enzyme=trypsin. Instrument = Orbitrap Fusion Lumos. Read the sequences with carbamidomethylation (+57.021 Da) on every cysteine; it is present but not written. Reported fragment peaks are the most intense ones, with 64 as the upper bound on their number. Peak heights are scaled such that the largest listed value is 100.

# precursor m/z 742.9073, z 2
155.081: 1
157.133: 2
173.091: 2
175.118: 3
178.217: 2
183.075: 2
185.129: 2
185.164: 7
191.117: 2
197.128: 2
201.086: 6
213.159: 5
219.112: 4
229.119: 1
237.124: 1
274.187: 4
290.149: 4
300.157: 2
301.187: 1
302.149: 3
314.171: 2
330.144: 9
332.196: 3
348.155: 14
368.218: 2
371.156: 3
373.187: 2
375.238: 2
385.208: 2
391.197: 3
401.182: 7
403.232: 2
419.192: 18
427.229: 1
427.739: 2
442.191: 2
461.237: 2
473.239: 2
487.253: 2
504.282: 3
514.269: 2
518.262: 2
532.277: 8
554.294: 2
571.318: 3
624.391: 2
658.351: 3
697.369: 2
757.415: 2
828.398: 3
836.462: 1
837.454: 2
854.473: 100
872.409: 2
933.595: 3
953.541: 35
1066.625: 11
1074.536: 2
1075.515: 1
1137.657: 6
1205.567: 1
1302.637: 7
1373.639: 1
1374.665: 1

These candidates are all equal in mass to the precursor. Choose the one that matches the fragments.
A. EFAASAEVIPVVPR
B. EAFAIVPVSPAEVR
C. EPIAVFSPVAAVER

B.

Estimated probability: 0.99
Ion assignments: 854.473 = y8 | 953.541 = y9 | 419.192 = b4 | 348.155 = b3 | 1066.625 = y10 | 330.144 = b3-H2O | 532.277 = b5 | 401.182 = b4-H2O | 185.164 = int. IV-CO | 1137.657 = y11 | 201.086 = b2 | 213.159 = int. IV | 219.112 = int. AF | 274.187 = y2 | 290.149 = int. AFA | 658.351 = y6 | 504.282 = a5 | 175.118 = y1 | 571.318 = y5 | 332.196 = int. FAI | 391.197 = a4 | 554.294 = y5-NH3 | 191.117 = int. AF-CO | 837.454 = y8-NH3 | 183.075 = b2-H2O | 300.157 = int. AEV | 157.133 = int. AI-CO | 757.415 = y7 | 514.269 = b5-H2O | 403.232 = y3 | 427.739 = y8²⁺ | 185.129 = int. AI | 197.128 = int. VP | 173.091 = a2 | 836.462 = y8-H2O | 229.119 = int. EV